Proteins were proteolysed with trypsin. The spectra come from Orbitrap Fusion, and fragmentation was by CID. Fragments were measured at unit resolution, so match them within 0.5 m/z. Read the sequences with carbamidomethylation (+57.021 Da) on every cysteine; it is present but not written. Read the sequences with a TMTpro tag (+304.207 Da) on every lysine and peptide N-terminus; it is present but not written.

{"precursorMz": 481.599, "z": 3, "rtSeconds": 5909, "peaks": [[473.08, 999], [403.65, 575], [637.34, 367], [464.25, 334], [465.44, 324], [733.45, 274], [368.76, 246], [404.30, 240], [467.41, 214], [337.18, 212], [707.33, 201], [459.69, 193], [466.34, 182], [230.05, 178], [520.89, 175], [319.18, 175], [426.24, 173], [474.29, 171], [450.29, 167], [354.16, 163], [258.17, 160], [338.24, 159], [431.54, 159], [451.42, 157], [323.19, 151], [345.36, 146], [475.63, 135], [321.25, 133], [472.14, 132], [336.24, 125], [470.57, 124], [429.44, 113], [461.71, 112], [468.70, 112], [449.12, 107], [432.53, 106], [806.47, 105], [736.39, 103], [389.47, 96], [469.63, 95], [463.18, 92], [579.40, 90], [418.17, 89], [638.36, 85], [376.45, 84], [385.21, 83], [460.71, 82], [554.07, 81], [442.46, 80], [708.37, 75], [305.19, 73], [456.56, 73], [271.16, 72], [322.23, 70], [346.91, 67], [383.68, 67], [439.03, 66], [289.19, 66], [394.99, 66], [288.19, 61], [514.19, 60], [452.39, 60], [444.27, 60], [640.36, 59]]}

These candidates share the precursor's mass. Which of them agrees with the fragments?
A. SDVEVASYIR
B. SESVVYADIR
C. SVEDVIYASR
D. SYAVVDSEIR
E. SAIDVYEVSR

SESVVYADIR, listed as B. Ion types: b and y; matched: 5 for A, 12 for B, 2 for C, 2 for D and 2 for E.

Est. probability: 99%
What each peak is: y2 = 288.19 | y5 = 637.34 | y5^2+ = 319.18 | y6 = 736.39 | y6^2+ = 368.76 | y7^2+ = 418.17 | y8^2+ = 461.71 | b4 = 707.33 | b5 = 806.47 | b5^2+ = 403.65 | b7^2+ = 520.89 | y2-17 = 271.16 | y3-18 = 385.21 | y5 M+1 = 638.36 | b4 M+1 = 708.37